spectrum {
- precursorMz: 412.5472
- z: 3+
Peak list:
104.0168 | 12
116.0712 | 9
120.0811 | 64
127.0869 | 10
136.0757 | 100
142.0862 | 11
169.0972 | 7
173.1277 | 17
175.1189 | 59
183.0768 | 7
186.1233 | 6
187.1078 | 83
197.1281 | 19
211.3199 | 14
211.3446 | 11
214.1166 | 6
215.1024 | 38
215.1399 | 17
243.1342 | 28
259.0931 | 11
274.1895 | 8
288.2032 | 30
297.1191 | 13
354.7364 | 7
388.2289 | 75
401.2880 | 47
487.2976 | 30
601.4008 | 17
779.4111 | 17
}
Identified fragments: 136.0757 -> immonium Y; 175.1189 -> y1+; 186.1233 -> internal VN-CO; 187.1078 -> a2+; 214.1166 -> internal VN; 215.1024 -> b2+; 215.1399 -> internal IE-CO; 243.1342 -> internal IE; 259.0931 -> internal EE; 274.1895 -> y2+; 388.2289 -> y3+; 487.2976 -> y4+; 779.4111 -> y6+
Call: DVIEEYVNVR
How sure: 99%
Modified residues: none
Chemical formula: C54H86N14O19
Calculated monoisotopic mass: 1234.6194 Da
Mass error: +0.3 ppm
Intensity explained: 62%
Bonds covered: 6 of 9
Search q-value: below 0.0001
From protein: tRNA modification GTPase MnmE (mnmE, P25811)
Residues: 258-267
Species: Bacillus subtilis
Residues the ladder does not order: D1-V2, I3-E4, E5-Y6

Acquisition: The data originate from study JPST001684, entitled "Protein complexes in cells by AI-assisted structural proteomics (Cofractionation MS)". The specimen is from Bacillus subtilis subsp. subtilis str. 168. Sample details: strain: 168. For digestion, trypsin was used. The experiment used Q Exactive as its mass spectrometer.